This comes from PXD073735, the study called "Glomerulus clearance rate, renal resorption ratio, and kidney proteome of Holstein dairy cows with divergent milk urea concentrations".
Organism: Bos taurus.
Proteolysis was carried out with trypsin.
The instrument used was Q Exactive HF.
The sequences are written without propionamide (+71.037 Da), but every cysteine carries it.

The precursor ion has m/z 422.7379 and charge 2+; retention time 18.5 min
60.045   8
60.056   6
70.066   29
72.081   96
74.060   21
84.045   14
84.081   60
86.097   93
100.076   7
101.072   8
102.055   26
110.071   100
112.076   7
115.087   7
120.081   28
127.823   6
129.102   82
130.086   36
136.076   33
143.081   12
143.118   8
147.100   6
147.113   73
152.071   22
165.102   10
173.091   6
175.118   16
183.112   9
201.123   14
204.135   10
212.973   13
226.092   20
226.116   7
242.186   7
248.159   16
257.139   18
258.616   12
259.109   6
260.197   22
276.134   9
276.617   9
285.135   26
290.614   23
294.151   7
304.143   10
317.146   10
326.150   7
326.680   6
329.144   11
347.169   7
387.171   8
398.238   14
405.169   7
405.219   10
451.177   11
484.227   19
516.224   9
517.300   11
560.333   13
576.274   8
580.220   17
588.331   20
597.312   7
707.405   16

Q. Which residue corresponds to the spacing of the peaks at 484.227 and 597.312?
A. The spacing comes out at 113.085. That corresponds to leucine or isoleucine (L/I), residue mass 113.084.

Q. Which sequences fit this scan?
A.
1. HFAQLTK: 0.99

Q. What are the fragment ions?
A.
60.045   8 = none
60.056   6 = none
70.066   29 = none
72.081   96 = none
74.060   21 = imm. T
84.045   14 = imm. Q-NH3
84.081   60 = imm. K-NH3
86.097   93 = imm. L/I
100.076   7 = none
101.072   8 = imm. Q
102.055   26 = none
110.071   100 = imm. H
112.076   7 = none
115.087   7 = none
120.081   28 = imm. F
127.823   6 = none
129.102   82 = y1-H2O
130.086   36 = y1-NH3
136.076   33 = none
143.081   12 = none
143.118   8 = none
147.100   6 = none
147.113   73 = y1
152.071   22 = none
165.102   10 = none
173.091   6 = none
175.118   16 = none
183.112   9 = none
201.123   14 = none
204.135   10 = none
212.973   13 = none
226.092   20 = none
226.116   7 = none
242.186   7 = none
248.159   16 = y2
257.139   18 = a2
258.616   12 = none
259.109   6 = none
260.197   22 = none
276.134   9 = none
276.617   9 = none
285.135   26 = b2
290.614   23 = none
294.151   7 = none
304.143   10 = none
317.146   10 = none
326.150   7 = none
326.680   6 = none
329.144   11 = none
347.169   7 = internal FAQ
387.171   8 = none
398.238   14 = none
405.169   7 = none
405.219   10 = none
451.177   11 = none
484.227   19 = b4
516.224   9 = none
517.300   11 = none
560.333   13 = y5
576.274   8 = none
580.220   17 = none
588.331   20 = none
597.312   7 = b5
707.405   16 = y6
Probable second peptide in the scan: RM(ox)M(ox)EVAAADIK/3 at m/z 422.88, with y2 260.197, b2 304.143, b3 451.177, y5 517.300, b4 580.220, y6 588.331